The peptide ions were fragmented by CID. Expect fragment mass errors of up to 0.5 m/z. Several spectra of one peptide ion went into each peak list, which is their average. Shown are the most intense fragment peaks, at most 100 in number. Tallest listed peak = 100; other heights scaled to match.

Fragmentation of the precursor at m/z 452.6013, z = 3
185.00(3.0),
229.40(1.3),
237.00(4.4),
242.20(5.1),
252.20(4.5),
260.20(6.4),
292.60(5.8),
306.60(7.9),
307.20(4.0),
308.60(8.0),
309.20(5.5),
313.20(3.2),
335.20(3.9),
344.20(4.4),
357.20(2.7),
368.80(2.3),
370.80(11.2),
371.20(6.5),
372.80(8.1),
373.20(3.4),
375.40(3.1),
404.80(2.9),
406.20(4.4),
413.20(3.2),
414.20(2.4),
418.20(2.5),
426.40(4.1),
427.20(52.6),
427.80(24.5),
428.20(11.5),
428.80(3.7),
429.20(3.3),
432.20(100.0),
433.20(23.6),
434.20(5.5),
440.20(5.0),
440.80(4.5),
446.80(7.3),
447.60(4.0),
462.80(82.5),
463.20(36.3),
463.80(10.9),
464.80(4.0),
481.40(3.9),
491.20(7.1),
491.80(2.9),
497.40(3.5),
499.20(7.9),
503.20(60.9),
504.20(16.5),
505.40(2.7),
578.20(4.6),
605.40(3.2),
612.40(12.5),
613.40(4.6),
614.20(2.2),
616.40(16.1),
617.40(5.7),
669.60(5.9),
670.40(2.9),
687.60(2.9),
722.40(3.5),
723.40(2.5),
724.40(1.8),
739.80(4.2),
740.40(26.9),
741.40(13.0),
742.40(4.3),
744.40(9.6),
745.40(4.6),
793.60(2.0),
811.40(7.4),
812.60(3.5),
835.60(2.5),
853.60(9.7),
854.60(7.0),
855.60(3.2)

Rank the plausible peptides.
LSVQALGALAGDLK - 99%

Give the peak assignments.
260.20 y_2, 308.60 y_6^2+, 370.80 b_8^2+, 372.80 y_8^2+, 427.20 b_9^2+, 432.20 y_4, 433.20 y_4 13C, 462.80 b_10^2+, 499.20 b_5, 503.20 y_5, 504.20 y_5 13C, 612.40 b_6, 613.40 b_6 13C, 616.40 y_6, 617.40 y_6 13C, 740.40 b_8, 741.40 b_8 13C, 744.40 y_8, 745.40 y_8 13C, 853.60 b_9

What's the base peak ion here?
m/z 432.20 represents y_4, namely the last 4 residues (GDLK), charge 1+.

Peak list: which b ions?
b5, b6, b8, b9 and b10.

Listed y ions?
y2, y4, y5, y6 and y8.